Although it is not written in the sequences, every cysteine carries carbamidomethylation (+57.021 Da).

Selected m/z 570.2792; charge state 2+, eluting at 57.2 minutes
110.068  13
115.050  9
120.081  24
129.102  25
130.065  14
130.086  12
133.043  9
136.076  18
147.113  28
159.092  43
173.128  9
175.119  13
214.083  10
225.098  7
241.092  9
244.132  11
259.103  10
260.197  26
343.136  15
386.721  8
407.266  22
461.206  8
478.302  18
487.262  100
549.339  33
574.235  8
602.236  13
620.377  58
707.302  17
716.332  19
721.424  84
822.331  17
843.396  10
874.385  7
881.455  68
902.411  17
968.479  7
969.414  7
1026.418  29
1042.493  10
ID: GGGSCTAAAFLK
Match confidence: 99%
Formula: C48H78N14O16S
Calculated monoisotopic mass: 1138.5441 Da
Precursor mass error: -0.2 ppm
Explained intensity: 51%
Backbone bonds with an ion: 10 of 11
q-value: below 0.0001
Residues the ladder does not order: none
Ions assigned: y1 +K = 147.113, y2 +L = 260.197, y3 +F = 407.266, y4 +A = 478.302, y5 +A = 549.339, y6 +A = 620.377, y7 +T = 721.424, y8 +C = 881.455, y9 +S = 968.479, b2 +GG = 115.050, b4 +GS = 259.103, y1-H2O = 129.102, y1-NH3 = 130.086, b4-H2O = 241.092, imm(F) = 120.081, imm(C(cam)) = 133.043

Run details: Conditions of this sample: organism: Cuerna striata; material: spermatostyles (pooled from several males); extract: SDS-PAGE gel slice, in-gel tryptic digest; fraction: gel slice 2. The protease here was trypsin. MS/MS acquired on Orbitrap Fusion Lumos.